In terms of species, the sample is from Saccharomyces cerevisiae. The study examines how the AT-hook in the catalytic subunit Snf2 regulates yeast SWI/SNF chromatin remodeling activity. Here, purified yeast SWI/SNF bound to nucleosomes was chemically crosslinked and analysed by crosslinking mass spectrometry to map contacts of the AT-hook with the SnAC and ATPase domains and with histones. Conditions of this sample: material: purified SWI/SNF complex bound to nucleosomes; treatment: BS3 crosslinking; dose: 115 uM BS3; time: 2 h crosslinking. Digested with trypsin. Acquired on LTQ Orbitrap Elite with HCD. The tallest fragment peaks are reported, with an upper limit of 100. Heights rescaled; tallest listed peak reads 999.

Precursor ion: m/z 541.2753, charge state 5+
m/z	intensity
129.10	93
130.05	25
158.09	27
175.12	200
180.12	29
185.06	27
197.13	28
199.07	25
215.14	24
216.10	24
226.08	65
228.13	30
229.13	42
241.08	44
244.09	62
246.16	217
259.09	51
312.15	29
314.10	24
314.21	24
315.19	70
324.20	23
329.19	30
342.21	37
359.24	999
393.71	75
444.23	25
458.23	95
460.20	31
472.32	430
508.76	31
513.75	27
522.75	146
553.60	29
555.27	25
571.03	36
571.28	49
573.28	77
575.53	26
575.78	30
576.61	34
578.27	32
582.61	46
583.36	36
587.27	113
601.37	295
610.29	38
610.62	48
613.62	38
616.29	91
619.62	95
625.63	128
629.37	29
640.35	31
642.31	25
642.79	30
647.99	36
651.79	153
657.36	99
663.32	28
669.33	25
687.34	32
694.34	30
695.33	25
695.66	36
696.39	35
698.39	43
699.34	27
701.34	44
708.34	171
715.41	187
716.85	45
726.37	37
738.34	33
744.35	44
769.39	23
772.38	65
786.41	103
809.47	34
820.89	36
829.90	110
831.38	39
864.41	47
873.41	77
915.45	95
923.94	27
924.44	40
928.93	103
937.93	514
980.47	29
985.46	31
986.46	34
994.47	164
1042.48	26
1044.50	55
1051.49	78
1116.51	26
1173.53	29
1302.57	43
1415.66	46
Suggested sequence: KRESGVEEEEELKDSEINEILAR (confident, 99%)
Modifications: none | Formula: C112H188N32O45 | Precursor error: -0.2 ppm | Share of listed intensity explained: 77% | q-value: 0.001 | Organism: Saccharomyces cerevisiae | Order not shown by the fragments: K1-V6
Assignments: 158.09 = y1-NH3+, 175.12 = y1+, 180.12 = y3++, 216.10 = NE-CO internal, 226.08 = NE-H2O internal, 228.13 = IN internal, 229.13 = y2-NH3+, 241.08 = EE-H2O internal, 244.09 = NE internal, 246.16 = y2+, 259.09 = EE internal, 329.19 = b6++, 342.21 = y3-NH3+, 359.24 = y3+, 393.71 = b7++, 458.23 = b8++, 460.20 = KDSE internal, 472.32 = y4+, 513.75 = b9-H2O++, 522.75 = b9++, 553.60 = b14+++, 578.27 = b10-H2O++, 582.61 = b15+++, 583.36 = y5-H2O+, 587.27 = b10++, 601.37 = y5+, 625.63 = b16+++, 629.37 = a6+, 642.79 = b11-H2O++, 651.79 = b11++, 657.36 = b6+, 663.32 = b17+++, 698.39 = y6-NH3+, 701.34 = b18+++, 708.34 = b12++, 715.41 = y6+, 744.35 = b19+++, 769.39 = b7-NH3+, 772.38 = b13++, 786.41 = b7+, 820.89 = b14-H2O++, 829.90 = b14++, 864.41 = b15-H2O++, 873.41 = b15++, 915.45 = b8+, 928.93 = b16-H2O++, 937.93 = b16++, 985.46 = b17-H2O++, 994.47 = b17++, 1044.50 = b9+, 1051.49 = b18++, 1173.53 = b10+, 1302.57 = b11+, 1415.66 = b12+